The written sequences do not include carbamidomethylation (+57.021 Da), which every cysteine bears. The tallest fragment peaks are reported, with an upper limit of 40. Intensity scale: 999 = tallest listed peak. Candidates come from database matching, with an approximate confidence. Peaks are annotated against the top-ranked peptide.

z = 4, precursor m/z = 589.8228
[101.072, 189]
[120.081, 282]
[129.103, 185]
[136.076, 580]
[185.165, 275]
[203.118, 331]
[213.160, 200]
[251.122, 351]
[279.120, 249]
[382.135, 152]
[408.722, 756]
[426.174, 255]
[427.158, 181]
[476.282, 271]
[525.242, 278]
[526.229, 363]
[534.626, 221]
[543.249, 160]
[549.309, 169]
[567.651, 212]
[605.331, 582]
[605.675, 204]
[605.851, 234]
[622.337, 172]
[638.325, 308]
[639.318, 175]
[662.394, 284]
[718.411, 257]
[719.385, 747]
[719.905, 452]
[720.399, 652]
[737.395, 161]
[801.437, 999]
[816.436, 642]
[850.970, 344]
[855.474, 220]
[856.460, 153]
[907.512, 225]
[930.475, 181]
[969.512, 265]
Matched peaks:
- 476.282: y4+
- 605.331: y5+
- 718.411: y6+
- 855.474: y7+
- 969.512: y8+
- 549.309: y9++
- 605.851: y10++
- 662.394: y11++
- 719.905: y12++
- 801.437: y13++
- 534.626: y13+++
- 850.970: y14++
- 567.651: y14+++
- 907.512: y15++
- 543.249: b5+
- 426.174: b4-H2O+
- 427.158: b4-NH3+
- 525.242: b5-H2O+
- 526.229: b5-NH3+
- 638.325: b6-H2O+
- 639.318: b6-NH3+
- 737.395: b7-H2O+
- 101.072: a1+
- 185.165: internal VL-CO
- 213.160: internal VL
- 136.076: Y immonium
Assignment: QSNNVLVYDLLKNHLETLSR, probability 0.99
Modifications: none
Monoisotopic mass: 2355.2547 Da
Error: +3.2 ppm
Protein's organism: Homo sapiens
Neutral mass: 2355.262 Da
Order taken from the database: Q1-V5, T17-R20

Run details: Source species: Homo sapiens. Proteins were proteolysed with trypsin. Fragmentation was carried out by HCD.